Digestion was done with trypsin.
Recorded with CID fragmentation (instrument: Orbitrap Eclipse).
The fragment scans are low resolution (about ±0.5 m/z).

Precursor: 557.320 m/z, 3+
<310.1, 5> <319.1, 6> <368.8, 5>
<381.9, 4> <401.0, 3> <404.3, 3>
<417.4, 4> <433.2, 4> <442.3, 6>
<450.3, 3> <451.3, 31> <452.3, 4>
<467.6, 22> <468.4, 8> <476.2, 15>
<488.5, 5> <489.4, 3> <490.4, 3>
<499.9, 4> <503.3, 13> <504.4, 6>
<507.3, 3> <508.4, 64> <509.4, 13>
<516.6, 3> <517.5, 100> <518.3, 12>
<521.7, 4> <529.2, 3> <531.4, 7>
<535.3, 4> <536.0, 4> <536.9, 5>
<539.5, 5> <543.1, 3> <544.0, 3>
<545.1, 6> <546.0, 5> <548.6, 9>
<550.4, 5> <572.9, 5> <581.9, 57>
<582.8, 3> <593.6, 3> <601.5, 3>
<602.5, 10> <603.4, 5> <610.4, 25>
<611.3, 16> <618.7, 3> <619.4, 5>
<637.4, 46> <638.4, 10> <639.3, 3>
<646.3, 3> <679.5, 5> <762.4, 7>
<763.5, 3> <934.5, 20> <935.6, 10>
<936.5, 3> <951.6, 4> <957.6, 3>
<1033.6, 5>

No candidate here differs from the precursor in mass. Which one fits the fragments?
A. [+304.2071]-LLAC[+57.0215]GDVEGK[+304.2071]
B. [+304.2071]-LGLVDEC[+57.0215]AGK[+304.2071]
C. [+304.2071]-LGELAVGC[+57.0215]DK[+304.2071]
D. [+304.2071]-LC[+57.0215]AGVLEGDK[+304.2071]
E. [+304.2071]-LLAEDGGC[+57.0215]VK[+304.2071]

A, peptide [+304.2071]-LLAC[+57.0215]GDVEGK[+304.2071]. Matched b and y ions by option: 11 for A, 2 for B, 1 for C, 2 for D and 5 for E.

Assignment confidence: 0.99
Labelled peaks: y_1 451.3, y_1 isotope 452.3, b_6(2+) 467.6, a_2 503.3, y_2 508.4, y_2 isotope 509.4, b_7(2+) 517.5, b_2 531.4, b_8(2+) 581.9, b_3 602.5, b_3 isotope 603.4, b_9(2+) 610.4, y_3-18 619.4, y_3 637.4, y_3 isotope 638.4, b_4 762.4, b_4 isotope 763.5, b_6 934.5, b_6 isotope 935.6, b_7 1033.6